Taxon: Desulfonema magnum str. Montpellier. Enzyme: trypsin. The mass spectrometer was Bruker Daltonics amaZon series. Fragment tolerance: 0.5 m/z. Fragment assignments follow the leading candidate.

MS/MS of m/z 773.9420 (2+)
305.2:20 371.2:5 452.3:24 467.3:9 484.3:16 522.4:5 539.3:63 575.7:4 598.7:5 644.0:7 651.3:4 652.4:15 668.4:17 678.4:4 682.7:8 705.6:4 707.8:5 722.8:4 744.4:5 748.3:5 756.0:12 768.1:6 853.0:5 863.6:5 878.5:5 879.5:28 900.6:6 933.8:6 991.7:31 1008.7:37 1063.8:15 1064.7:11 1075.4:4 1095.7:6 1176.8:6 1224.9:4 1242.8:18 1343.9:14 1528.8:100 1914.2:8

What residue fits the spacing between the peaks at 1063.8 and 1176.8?
Peak-to-peak difference 113.0; matches leucine or isoleucine (L/I), residue mass 113.1.

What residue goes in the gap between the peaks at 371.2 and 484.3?
The gap amounts to 113.1; the matching residue is leucine or isoleucine (L/I) at residue mass 113.1.

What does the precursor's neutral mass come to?
1545.869 Da, from (m/z − 1.00728) × 2.

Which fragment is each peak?
y3 (305.2); y4 (452.3); y5 (539.3); y6 (652.4); y8 (879.5); y10 (1063.8); y11 (1176.8); b4 (371.2); b5 (484.3); b7 (668.4); b10 (1008.7); b11 (1095.7); b12 (1242.8); b13 (1343.9); y5-NH3 (522.4); y12-H2O(2+) (644.0); b5-NH3 (467.3); b7-NH3 (651.3); b9-NH3 (878.5); b10-NH3 (991.7); b12-H2O (1224.9); y10 iso1 (1064.7)

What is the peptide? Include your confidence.
GGQQIALNLLSFTGK (confident, 99%)

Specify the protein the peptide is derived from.
alcohol dehydrogenase (had, A0A975GQ62), residues 269 to 283.

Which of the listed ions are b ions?
b4, b5, b7, b10, b11, b12 and b13.